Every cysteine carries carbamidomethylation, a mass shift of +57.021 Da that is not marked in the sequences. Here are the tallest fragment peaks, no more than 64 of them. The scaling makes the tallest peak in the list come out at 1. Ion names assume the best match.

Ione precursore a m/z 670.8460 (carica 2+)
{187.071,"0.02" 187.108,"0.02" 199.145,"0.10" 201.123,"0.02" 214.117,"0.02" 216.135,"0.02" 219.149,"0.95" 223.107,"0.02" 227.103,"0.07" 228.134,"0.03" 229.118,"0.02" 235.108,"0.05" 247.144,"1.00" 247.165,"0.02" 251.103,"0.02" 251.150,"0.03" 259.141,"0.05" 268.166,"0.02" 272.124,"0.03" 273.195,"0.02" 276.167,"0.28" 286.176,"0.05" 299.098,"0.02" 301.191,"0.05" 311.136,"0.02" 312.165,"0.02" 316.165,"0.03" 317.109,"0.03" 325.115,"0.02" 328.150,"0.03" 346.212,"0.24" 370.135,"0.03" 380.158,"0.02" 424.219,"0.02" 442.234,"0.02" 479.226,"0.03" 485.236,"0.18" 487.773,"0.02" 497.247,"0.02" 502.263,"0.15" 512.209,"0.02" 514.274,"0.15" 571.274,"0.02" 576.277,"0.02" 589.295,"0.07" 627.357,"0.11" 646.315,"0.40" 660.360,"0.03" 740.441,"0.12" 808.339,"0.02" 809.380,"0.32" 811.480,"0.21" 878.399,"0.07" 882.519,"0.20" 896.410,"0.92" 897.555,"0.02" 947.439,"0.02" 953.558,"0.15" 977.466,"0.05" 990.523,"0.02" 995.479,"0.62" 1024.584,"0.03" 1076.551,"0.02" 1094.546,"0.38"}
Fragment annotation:
187.108	int VS
199.145	int VV
219.149	a(2)
223.107	int SY-CO
227.103	int PE
247.144	b(2)
251.103	int SY
259.141	y(2)-NH3
268.166	int VVS-H2O
276.167	y(2)
286.176	int VVS
328.150	int PET
346.212	b(3)
485.236	y(4)-NH3
502.263	y(4)
589.295	y(5)
646.315	y(6)
809.380	y(7)
878.399	y(8)-H2O
896.410	y(8)
977.466	y(9)-H2O
995.479	y(9)
1094.546	y(10)
Sequences that fit:
- FVVVSYGSPETR 99%
Mods: none
Chemical formula: C61H93N15O19
Matched intensity: 78%
Bond coverage: 8 of 11
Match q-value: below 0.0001
Protein match: Methyltransferase domain-containing protein (LMXM_05_1100, E9AKL7)
Protein positions: 157-168
Protein's organism: Leishmania mexicana
Residues whose order the peaks leave open: F1-V2, P9-E10, T11-R12

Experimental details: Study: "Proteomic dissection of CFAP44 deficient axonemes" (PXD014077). The sample derives from Leishmania mexicana MHOM/GT/2001/U1103. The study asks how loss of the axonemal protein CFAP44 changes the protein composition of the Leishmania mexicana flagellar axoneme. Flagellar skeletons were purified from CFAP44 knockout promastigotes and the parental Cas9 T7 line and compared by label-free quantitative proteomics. Sample conditions: strain: MHOM/GT/2001/U1103 Cas9 T7; material: flagellar skeletons (axonemes) of promastigotes; genotype: parental (Cas9 T7); extract: detergent- and salt-insoluble flagellar skeleton fraction. The digestion used trypsin. Fragmentation was carried out by HCD, with Q Exactive as the instrument.